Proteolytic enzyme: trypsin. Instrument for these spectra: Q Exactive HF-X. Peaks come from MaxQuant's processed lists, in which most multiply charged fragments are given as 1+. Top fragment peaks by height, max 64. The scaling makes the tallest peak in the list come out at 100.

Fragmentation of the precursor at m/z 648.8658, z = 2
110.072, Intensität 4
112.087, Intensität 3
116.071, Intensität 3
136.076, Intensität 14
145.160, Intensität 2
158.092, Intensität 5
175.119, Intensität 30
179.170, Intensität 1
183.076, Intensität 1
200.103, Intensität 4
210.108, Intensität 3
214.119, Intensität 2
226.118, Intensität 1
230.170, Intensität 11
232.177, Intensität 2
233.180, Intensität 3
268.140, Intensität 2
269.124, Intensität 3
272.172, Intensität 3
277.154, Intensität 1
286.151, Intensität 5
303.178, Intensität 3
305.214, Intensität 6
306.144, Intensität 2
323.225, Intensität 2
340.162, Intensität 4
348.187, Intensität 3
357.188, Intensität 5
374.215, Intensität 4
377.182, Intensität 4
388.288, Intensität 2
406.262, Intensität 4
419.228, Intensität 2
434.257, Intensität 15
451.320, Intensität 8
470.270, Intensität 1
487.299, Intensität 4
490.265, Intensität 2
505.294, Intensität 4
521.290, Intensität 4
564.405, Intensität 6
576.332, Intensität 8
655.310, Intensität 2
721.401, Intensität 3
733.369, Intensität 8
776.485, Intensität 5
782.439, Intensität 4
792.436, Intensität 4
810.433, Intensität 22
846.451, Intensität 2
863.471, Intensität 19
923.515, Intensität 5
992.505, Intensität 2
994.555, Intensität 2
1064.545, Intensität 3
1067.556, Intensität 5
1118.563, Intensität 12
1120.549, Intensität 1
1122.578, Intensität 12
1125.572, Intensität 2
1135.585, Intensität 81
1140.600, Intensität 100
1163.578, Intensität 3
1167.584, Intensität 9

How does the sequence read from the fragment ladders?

The precursor sits at m/z 648.8658 with charge 2+, so the neutral mass is 1295.717 Da.

y series from the C-terminal end, starting value H2O + H+ (19.018):
y1 175.119: +156.101 = R
y2 303.178: +128.059 = Q
y3 374.215: +71.037 = A
y4 487.299: +113.084 = L/I
y6 721.401: +234.102 = a gap that may be A + Y, or F + S, or H + P (this step gives no order)
y7 792.436: +71.035 = A
y8 863.471: +71.035 = A
From the last y ion to the intact peptide (MH+): 433.25 = E with the terminal +304.21

b series (read from the N-terminus; start 1.007, a proton):
b1 434.257: +433.250 = E with the terminal +304.21
b2 505.294: +71.037 = A
b3 576.332: +71.038 = A
b5 810.433: +234.101 = a gap that may be A + Y, or F + S, or H + P (this step gives no order)
b6 923.515: +113.082 = L/I
b7 994.555: +71.040 = A
From the final b ion to the full peptide (MH+, water subtracted): 284.16 = a gap that may be Q + R (this step gives no order)

So far the sequence reads [TMTpro]-EAA(234.101 Da)LAQR, with masses in place of the unread parts. Mass does not tell L from I, so L stands for either.

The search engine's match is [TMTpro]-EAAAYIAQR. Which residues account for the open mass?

AY weighs 234.100, for the gap of 234.101.
Calculated mass 1295.716 Da; observed 1295.717 Da.

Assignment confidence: 99%
Annotation: imm. R-NH3 = 112.087 | imm. Y = 136.076 | y1-NH3 = 158.092 | y1 = 175.119 | internal AAA = 214.119 | y2-NH3 = 286.151 | y2 = 303.178 | intact tag = 305.214 | internal AAY = 306.144 | y3-NH3 = 357.188 | y3 = 374.215 | internal AAAY = 377.182 | a1 = 406.262 | internal AAYI = 419.228 | b1 = 434.257 | y4-NH3 = 470.270 | y4 = 487.299 | b2 = 505.294 | b3 = 576.332 | y6 = 721.401 | a5 = 782.439 | y7 = 792.436 | b5 = 810.433 | y8-NH3 = 846.451 | y8 = 863.471 | b6 = 923.515 | b7 = 994.555